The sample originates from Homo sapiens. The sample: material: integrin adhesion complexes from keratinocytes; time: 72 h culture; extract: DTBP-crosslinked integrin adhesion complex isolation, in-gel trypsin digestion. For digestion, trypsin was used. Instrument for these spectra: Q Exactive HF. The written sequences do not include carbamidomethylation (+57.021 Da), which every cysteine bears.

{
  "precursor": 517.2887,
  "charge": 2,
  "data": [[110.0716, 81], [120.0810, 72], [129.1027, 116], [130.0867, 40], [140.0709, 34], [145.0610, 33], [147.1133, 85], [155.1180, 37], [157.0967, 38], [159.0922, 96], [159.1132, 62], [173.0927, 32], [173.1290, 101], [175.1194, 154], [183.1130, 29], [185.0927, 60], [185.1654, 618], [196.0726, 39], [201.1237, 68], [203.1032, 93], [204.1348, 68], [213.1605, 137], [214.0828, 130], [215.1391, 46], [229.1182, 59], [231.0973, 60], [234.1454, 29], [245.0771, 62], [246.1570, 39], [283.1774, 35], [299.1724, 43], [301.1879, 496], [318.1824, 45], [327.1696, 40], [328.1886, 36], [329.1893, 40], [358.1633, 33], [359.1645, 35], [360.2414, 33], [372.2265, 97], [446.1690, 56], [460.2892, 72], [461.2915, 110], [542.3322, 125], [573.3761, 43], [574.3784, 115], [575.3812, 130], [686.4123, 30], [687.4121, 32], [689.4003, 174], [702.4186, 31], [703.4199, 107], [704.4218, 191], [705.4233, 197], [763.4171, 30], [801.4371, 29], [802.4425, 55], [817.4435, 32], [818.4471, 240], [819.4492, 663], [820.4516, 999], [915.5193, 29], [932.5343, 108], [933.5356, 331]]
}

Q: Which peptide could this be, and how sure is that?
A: GSSIFGLAPGK (prob. 0.99)

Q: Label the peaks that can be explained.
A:
  147.11 y1
  204.13 y2
  301.19 y3
  372.23 y4
  542.33 y6
  689.40 y7
  145.06 b2
  129.10 y1-H2O
  130.09 y1-NH3
  283.18 y3-H2O
  214.08 b3-H2O
  327.17 b4-H2O
  120.08 imm. F